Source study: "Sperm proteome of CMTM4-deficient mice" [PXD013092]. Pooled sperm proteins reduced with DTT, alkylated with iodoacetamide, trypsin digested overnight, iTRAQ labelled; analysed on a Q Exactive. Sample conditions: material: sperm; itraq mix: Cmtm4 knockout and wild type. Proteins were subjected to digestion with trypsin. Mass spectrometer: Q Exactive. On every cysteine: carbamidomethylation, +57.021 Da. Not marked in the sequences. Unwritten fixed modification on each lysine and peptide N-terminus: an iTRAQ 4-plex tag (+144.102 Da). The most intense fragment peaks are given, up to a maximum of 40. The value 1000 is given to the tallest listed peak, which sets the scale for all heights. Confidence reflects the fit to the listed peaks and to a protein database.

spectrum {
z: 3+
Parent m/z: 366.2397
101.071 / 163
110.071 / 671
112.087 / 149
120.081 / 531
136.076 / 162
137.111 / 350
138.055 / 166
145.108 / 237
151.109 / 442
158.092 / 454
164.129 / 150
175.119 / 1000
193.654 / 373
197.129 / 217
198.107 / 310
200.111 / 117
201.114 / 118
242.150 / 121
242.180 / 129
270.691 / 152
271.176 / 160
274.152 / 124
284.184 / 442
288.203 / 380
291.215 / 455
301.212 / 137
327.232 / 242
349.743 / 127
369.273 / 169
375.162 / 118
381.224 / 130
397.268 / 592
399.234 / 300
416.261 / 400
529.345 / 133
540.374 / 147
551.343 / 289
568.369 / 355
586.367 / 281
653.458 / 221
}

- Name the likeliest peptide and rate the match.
  RLPGLQLR
Probability: 0.99
Alternative assignments: none in contention

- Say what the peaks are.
  101.071 [imm(Q)]; 112.087 [imm(R-NH3)]; 145.108 [intact tag]; 151.109 [b1^2+]; 158.092 [y1-NH3]; 175.119 [y1]; 242.150 [int. LQ]; 271.176 [y2-NH3]; 288.203 [y2]; 301.212 [b1]; 397.268 [b2-NH3]; 399.234 [y3-NH3]; 416.261 [y3]; 529.345 [y4]; 540.374 [a4]; 551.343 [b4-NH3]; 568.369 [b4]; 586.367 [y5]

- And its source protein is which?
  Galactose-3-O-sulfotransferase 4 (Gal3st4, Q3V1B8), residues 42 to 49.

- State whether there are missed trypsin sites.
  1, located after R1.